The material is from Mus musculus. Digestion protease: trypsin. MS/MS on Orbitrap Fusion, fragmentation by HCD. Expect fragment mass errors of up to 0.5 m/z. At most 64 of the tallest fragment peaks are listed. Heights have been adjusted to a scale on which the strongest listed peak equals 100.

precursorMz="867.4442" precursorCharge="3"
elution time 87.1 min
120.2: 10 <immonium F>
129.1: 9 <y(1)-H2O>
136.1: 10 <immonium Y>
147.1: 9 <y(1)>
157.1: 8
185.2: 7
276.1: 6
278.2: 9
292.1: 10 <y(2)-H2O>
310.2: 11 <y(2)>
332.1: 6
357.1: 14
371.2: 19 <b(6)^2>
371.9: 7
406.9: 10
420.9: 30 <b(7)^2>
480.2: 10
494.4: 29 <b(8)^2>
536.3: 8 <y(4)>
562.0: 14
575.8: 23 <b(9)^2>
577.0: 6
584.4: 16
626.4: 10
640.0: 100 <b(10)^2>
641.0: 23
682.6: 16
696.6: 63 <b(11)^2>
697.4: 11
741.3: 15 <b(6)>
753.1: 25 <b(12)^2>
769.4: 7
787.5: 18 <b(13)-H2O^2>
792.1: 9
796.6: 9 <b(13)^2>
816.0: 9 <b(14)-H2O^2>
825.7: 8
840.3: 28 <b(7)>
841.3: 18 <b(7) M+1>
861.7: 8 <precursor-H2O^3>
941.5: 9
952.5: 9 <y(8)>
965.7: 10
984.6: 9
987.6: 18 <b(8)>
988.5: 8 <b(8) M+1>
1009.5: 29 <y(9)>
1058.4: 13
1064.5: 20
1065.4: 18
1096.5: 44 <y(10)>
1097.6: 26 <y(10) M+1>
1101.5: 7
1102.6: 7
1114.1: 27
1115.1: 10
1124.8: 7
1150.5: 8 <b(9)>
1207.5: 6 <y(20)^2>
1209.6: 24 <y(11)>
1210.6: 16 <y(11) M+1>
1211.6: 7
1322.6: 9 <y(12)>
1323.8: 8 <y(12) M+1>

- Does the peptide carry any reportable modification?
  No, none to report.

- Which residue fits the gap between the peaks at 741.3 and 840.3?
  gap=99.0; residue=valine (V); residue mass=99.1

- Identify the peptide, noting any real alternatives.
  GERNFHVFYQLLSGASEELLYK
Reliability: secure

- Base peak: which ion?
  m/z 640.0 represents b(10)^2, namely the first 10 residues (GERNFHVFYQ), charge 2+.

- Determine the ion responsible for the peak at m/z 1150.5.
  The peak at m/z 1150.5 comes from b(9), that is, the first 9 residues (GERNFHVFY), charge 1+.

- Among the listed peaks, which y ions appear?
  y1, y2, y4, y8, y9, y10, y11, y12 and y20.